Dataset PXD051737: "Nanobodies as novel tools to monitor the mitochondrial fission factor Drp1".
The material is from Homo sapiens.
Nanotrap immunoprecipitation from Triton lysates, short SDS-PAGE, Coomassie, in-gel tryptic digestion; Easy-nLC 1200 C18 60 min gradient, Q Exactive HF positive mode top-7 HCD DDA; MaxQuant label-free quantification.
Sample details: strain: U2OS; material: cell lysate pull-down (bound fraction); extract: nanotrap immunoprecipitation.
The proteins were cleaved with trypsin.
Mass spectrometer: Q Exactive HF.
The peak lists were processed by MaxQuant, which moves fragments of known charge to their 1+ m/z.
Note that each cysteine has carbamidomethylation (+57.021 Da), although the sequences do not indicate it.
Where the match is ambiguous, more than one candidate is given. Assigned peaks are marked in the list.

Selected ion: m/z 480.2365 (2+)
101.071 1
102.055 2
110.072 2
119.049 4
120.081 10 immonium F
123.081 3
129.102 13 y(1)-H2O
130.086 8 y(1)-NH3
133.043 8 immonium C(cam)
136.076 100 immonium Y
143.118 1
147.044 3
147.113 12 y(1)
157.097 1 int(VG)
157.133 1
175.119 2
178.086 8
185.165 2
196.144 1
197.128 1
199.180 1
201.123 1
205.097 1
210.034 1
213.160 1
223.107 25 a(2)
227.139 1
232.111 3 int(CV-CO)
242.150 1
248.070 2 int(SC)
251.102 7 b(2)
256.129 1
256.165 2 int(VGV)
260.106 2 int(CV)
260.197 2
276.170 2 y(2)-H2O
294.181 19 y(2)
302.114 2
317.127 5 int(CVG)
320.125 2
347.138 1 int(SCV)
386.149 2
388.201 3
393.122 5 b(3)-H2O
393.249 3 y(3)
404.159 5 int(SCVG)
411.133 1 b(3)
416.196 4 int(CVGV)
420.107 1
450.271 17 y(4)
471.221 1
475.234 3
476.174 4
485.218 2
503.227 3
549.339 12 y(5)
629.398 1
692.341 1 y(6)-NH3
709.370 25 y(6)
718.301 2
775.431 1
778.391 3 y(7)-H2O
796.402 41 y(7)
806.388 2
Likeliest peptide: YSCVGVFK - secure, 99%
Modifications: only the fixed ones
Molecular formula: C44H66N10O12S
Mass error: +0.2 ppm
Cleavages seen: 7 of 7
Protein match: Endoplasmic reticulum chaperone BiP (HSPA5, P11021)
Position in protein: 39-46
Taxon: Homo sapiens
Specificity: one end was not made by the enzyme
Order not fixed by the main ion series: none